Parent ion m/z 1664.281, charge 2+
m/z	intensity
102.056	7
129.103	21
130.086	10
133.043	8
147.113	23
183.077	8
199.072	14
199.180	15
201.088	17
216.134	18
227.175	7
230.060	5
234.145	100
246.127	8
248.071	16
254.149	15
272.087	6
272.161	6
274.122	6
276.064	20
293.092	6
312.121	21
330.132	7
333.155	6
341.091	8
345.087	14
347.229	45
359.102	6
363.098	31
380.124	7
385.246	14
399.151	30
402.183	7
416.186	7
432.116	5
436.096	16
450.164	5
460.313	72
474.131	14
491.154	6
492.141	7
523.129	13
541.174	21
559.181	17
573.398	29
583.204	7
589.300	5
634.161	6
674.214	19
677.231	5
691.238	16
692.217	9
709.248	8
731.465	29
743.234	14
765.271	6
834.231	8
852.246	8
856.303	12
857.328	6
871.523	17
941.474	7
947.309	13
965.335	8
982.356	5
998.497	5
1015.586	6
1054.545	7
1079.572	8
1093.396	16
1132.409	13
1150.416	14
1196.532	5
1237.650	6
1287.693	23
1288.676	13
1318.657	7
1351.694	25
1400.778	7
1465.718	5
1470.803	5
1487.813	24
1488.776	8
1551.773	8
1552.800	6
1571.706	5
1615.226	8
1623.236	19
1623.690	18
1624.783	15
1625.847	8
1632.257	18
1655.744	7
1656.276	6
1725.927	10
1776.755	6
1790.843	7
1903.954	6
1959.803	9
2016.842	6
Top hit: EAESC[+57.0215]DC[+57.0215]LQGFQLTHSLGGGTGSGM[+15.9949]GTLLLSK 50%; alternatively EAESC[+57.0215]DC[+57.0215]LQGFQLTHSLGGGTGSGM[+15.9949]GTLLISK 50%
I/L variants: identical fragment masses.
Assignments for the first candidate: a1 at 102.056; y1-H2O at 129.103; y1-NH3 at 130.086; C(cam) immonium at 133.043; y1 at 147.113; b2-H2O at 183.077; LL-CO internal at 199.180; b2 at 201.088; y2-H2O at 216.134; LL internal at 227.175; SC[+57.0215]-H2O internal at 230.060; y2 at 234.145; C[+57.0215]L-CO internal at 246.127; SC[+57.0215] internal at 248.071; GTL-H2O internal at 254.149; GTL internal at 272.161; C[+57.0215]L internal at 274.122; C[+57.0215]D internal at 276.064; b3-H2O at 312.121; b3 at 330.132; QGF internal at 333.155; SC[+57.0215]D-H2O internal at 345.087; y3 at 347.229; SC[+57.0215]D internal at 363.098; GTLL internal at 385.246; b4-H2O at 399.151; C[+57.0215]LQ internal at 402.183; C[+57.0215]DC[+57.0215] internal at 436.096; y4 at 460.313; ESC[+57.0215]D internal at 492.141; SC[+57.0215]DC[+57.0215] internal at 523.129; b5-H2O at 559.181; y5 at 573.398; b6-H2O at 674.214; b6 at 692.217; y7 at 731.465; b7-H2O at 834.231; b7 at 852.246; y9-CH4SO at 871.523; b8-H2O at 947.309; b8 at 965.335; y11-CH4SO at 1015.586; y11 at 1079.572; b9 at 1093.396; b10-H2O at 1132.409; b10 at 1150.416; y13 at 1237.650; y15-CH4SO at 1287.693; y26++ at 1318.657; y15 at 1351.694; y16-CH4SO at 1400.778; y17-CH4SO at 1487.813; parent-NH3++ at 1655.744; b15 at 1776.755; b17-NH3 at 1959.803; b18-NH3 at 2016.842

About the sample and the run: Origin (species): Homo sapiens. The sample: material: breast tumour tissue (FFPE) spiked with super-SILAC mix. The proteins underwent trypsin digestion. Fragmentation used: HCD.